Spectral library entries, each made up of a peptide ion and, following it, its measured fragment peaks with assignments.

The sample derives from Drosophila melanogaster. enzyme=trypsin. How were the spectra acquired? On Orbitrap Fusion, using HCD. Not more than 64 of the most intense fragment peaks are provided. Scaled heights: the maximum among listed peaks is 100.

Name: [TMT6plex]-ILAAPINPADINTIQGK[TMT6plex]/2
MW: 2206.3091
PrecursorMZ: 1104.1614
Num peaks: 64
169.097 2 AP internal
176.160 3
183.149 4 PI-CO internal
188.159 3
211.144 3 PI internal
212.103 2 NP internal
229.167 2
230.170 64 intact tag
284.124 10 PAD internal
315.259 28 a1
325.186 12 PIN internal
342.250 2
342.269 3
343.254 52 b1
369.212 3
376.275 13 y1
396.224 3 APIN internal
397.207 4 PADI internal
398.166 8 NPAD internal
428.343 7 a2
433.296 27 y2
455.354 2
456.338 64 b2
493.277 2 PINPA internal
494.224 2
499.380 9 a3
511.250 6 PADIN internal
526.371 3
527.375 100 b3
543.345 2 y3-H2O
544.328 7 y3-NH3
561.355 33 y3
562.298 2
570.416 11 a4
594.287 5
597.409 2
598.412 81 b4
608.302 6 PINPAD internal
612.298 3 PADINT internal
674.439 14 y4
695.464 6 b5
707.369 2
721.388 2
775.487 13 y5
780.553 3 a6
808.548 11 b6
872.503 3 y6-NH3
889.530 19 y6
894.597 3 a7
922.591 18 b7
985.588 2 y7-NH3
1002.613 18 y7
1090.681 2 b9
1117.640 7 y8
1188.678 3 y9
1205.707 5 b10
1267.719 2 y10-H2O
1268.705 3 y10-NH3
1285.729 23 y10
1382.754 2 y11-NH3
1399.771 6 y11
1592.886 3 y13-NH3
1609.909 9 y13
1680.946 2 y14
Match probability: 99%

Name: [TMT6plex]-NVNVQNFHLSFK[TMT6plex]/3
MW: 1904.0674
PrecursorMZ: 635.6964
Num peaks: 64
120.081 22 F immonium
183.150 2
214.119 3 VN internal
223.156 11 HL-CO internal
226.083 3
228.135 3 VQ internal
230.171 30 intact tag
234.124 4
243.109 6 QN internal
251.151 11 HL internal
257.140 6 FH-CO internal
268.109 3
279.166 9
285.135 8 FH internal
306.190 9
316.219 3 a1
325.151 2
328.701 13
337.214 3
342.178 2 NVQ internal
344.214 18 b1
376.277 34 y1
384.217 2
392.730 4
398.220 2 FHL internal
399.179 3 NFH internal
415.288 7 a2
421.759 2 y5-H2O(2+)
430.764 8 y5(2+)
441.238 4
443.283 22 b2
449.752 9
523.288 7
523.346 29 y2
529.331 4 a3
557.326 68 b3
569.306 11
577.819 7
583.303 3 b8-NH3(2+)
590.410 2
591.817 9 b8(2+)
592.367 4 y3-H2O
609.377 2
610.378 100 y3
628.400 13 a4
630.025 2 precursor-NH3(3+)
656.396 40 b4
673.422 4
705.453 4 y4-H2O
723.463 60 y4
733.448 3
756.460 3 a5
784.455 28 b5
801.482 2
853.477 2
860.523 14 y5
870.504 6 a6
881.472 4 b6-NH3
898.499 39 b6
1000.546 2
1007.593 2 y6
1017.573 9 a7
1028.542 3 b7-NH3
1045.568 19 b7
Match probability: 99%